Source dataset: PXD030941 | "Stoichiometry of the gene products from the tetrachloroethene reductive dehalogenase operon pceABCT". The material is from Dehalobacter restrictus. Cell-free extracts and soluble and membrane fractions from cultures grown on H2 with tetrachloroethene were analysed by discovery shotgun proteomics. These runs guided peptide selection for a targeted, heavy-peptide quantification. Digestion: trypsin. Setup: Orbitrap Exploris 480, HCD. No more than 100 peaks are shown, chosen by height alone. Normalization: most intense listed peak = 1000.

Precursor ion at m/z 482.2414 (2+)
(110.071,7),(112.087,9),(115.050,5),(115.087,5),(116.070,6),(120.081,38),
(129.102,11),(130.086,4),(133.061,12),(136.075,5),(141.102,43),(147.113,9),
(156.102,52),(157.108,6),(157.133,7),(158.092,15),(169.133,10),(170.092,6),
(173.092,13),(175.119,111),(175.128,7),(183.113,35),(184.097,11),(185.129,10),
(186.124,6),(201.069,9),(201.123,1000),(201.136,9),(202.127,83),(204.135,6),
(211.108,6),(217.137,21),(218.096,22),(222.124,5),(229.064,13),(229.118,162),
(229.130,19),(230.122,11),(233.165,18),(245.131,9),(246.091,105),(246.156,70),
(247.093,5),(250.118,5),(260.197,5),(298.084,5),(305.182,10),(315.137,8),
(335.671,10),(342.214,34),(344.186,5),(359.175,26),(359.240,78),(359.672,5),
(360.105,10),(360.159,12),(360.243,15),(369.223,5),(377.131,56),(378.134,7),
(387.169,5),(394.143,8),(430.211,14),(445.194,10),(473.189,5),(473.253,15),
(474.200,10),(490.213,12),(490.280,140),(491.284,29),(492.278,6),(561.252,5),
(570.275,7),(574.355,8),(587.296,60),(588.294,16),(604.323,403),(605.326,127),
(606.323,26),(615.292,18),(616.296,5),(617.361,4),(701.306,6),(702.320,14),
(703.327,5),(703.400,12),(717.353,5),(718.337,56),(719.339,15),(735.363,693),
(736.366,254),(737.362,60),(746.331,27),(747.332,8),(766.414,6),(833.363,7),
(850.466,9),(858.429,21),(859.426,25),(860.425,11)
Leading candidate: DIMNMLAR (prob. 99%)
Calculated monoisotopic mass: 962.4678 Da; Intensity explained: 82%; Backbone bonds with an ion: 6 of 7; Species: Dehalobacter restrictus
Fragment assignments:
y1: 175.119
y2: 246.156
y3: 359.240
y4: 490.280
y5: 604.323
y6: 735.363
b2: 229.118
b3: 360.159
b4: 474.200
y1-H2O: 157.108
y1-NH3: 158.092
y2-NH3: 229.130
y3-NH3: 342.214
y4-NH3: 473.253
y5-NH3: 587.296
y6-NH3++: 359.672
b2-H2O: 211.108
b6-NH3: 701.306
a2: 201.123
internal LA-CO: 157.133
internal LA: 185.129
internal IM-CO: 217.137
internal MN-CO: 218.096
internal IM: 245.131
internal MN: 246.091
internal IMN: 359.175
internal MNM: 377.131
internal NMLA: 430.211
internal IMNM: 490.213
R-NH3 immonium: 112.087
a2 isotope: 202.127
b2 isotope: 230.122
internal MN isotope: 247.093
internal MNM isotope: 378.134
y4 isotope: 491.284
y5-NH3 isotope: 588.294
y5 isotope: 605.326
y6 isotope: 736.366